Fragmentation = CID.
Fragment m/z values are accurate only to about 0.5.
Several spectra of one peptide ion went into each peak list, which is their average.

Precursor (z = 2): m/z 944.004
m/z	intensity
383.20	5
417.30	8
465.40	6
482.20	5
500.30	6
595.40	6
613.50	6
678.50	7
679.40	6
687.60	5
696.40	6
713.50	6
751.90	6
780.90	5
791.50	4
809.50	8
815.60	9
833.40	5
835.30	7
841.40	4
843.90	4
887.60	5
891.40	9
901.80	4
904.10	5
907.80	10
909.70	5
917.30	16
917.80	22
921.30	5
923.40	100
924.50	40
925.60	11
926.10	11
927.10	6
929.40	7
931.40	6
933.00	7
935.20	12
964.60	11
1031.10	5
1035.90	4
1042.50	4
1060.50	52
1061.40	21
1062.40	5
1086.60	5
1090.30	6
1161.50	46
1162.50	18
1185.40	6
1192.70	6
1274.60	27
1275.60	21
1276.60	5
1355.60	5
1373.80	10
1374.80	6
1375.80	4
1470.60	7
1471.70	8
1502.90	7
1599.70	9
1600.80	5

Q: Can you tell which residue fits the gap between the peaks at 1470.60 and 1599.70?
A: For a gap of 129.10, the match is glutamate (E), with residue mass 129.04.

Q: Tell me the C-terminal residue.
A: R = arginine.

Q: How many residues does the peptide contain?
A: It has 16 residues.

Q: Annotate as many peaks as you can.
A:
ion	m/z
y3 +ELR	417.30
y7	923.40
y8 +H	1060.50
y9 +T	1161.50
y10 +L	1274.60
y11 +V	1373.80
y12 +E	1502.90
y12(2+)	751.90
y14(2+) +AI	843.90
y15(2+) +S	887.60
b6	613.50
b9 +LTH	964.60
b13	1470.60
b14 +E	1599.70
y8-H2O	1042.50
b6-H2O	595.40
b8-H2O	809.50
parent-H2O(2+)	935.20
y7 iso1	924.50
y9 iso1	1162.50
y10 iso1	1275.60
y11 iso1	1374.80
b14 iso1	1600.80

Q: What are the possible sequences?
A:
  ISAIEVLTHPFFDELR (prob. 0.99)

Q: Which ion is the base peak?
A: m/z 923.40 = y7; the last 7 residues (PFFDELR), charge 1+.

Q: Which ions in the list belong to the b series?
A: b6, b9, b13 and b14.

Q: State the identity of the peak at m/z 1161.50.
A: m/z 1161.50 corresponds to y9, i.e. the last 9 residues (THPFFDELR), charge 1+.